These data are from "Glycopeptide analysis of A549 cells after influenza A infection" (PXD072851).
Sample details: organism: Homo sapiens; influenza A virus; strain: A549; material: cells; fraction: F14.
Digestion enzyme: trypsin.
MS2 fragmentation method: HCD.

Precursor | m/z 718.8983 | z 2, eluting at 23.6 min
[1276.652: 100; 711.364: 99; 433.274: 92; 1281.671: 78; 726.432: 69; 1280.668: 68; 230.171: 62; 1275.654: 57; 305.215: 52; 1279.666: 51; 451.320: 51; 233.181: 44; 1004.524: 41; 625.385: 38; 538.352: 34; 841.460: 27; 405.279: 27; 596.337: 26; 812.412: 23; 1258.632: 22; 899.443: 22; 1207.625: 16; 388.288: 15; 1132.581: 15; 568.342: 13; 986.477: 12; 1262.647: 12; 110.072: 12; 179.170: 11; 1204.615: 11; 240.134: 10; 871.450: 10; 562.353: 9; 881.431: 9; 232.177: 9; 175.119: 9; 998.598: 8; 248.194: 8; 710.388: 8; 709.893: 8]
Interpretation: [+304.2071]-QYDTSSK[+304.2071] (confidence 99%)
Formula: C50[13C]14H103N11[15N]4O21
Bond coverage: 6 of 6
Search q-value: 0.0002
Source protein: AF4/FMR2 family member 1 (AFF1, P51825)
Residues: 404-410
Organism: Homo sapiens
Precursor neutral mass: 1435.782 Da
Order not shown by the fragments: none
Interpreted peaks:
cleaved tag	305.22
a1+	405.28
b1+	433.27
y1+	451.32
y2+	538.35
a2+	568.34
b2+	596.34
y3+	625.39
p-H2O++	709.89
p-NH3++	710.39
b3+	711.36
y4+	726.43
b4+	812.41
y5+	841.46
a5+	871.45
b5-H2O+	881.43
b5+	899.44
b6+	986.48
y6+	1004.52